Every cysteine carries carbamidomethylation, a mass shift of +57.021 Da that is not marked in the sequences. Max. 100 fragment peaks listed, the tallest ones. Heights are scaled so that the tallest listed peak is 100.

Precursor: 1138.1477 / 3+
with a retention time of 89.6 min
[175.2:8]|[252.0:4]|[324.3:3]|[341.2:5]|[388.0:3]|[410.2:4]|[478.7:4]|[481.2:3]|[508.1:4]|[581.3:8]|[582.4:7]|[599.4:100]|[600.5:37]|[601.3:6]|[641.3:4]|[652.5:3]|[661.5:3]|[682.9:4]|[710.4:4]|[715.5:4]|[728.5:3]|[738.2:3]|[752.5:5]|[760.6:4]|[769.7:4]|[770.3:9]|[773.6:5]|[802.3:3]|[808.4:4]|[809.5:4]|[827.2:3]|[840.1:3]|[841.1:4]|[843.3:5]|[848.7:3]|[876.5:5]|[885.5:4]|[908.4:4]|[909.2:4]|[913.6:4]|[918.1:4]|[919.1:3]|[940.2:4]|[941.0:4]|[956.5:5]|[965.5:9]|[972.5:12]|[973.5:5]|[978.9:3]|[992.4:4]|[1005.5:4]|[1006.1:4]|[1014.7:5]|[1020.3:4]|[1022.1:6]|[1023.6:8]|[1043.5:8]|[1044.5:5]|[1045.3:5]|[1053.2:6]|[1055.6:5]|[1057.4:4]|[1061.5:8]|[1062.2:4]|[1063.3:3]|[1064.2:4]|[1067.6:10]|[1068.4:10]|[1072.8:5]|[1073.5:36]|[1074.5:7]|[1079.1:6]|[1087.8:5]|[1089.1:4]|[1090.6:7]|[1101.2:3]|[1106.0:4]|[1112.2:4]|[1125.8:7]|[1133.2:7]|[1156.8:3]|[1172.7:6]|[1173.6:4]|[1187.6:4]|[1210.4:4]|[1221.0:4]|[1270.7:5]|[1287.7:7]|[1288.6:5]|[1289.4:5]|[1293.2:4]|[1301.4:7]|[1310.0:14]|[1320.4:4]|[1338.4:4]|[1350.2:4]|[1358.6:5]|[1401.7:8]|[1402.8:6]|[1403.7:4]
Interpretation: AIRS(+79.97)GNEEES(+79.97)GNEQVNHNDEAEEDPLLTR (99%)
Modifications: phosphorylation on S4 and phosphorylation on S10
Elemental formula: C130H208N42O62P2
Theoretical neutral mass: 3411.3889 Da
Precursor mass error: +9.5 ppm
Explained intensity: 41%
Bond coverage: 13 of 28
Protein match: Palmitoyltransferase AKR1 (AKR1, P39010)
Taxon: Saccharomyces cerevisiae
Precursor neutral mass: 3411.421 Da
Residues whose order the peaks leave open: A1-R3, S4-E7, E8-S10, N12-Q14, V15-N16, E22-D24, P25-T28
Marked peaks:
175.2 → y1
599.4 → y5
972.5 → y8
1043.5 → y9
1172.7 → y10
1287.7 → y11
1401.7 → y12
770.3 → y13^2
876.5 → y15^2
1062.2 → y18^2
1090.6 → y19^2
341.2 → b3
808.4 → b7
1221.0 → b21^2
410.2 → b4-H3PO4
581.3 → b6-H3PO4
710.4 → b7-H3PO4
965.5 → b25-NH3^3 or b25-H2O^3
600.5 → y5+i
973.5 → y8+i
1044.5 → y9+i
1173.6 → y10+i
1288.6 → y11+i
1402.8 → y12+i

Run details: The sample under study is from Saccharomyces cerevisiae. The study examines how the TORC1 regulators Ait1, Gcn2 and SEAC/GATOR tune TORC1 signalling in budding yeast as cells shift from glutamine to proline medium and then to complete nitrogen starvation. Phosphoproteomics, with total protein measured from the enrichment flow-through, is compared across mutant strains and nitrogen conditions. The peptides come from proteins digested with trypsin. Which instrument? Orbitrap Fusion Lumos. MS2 resolution: low (0.5 m/z tolerance).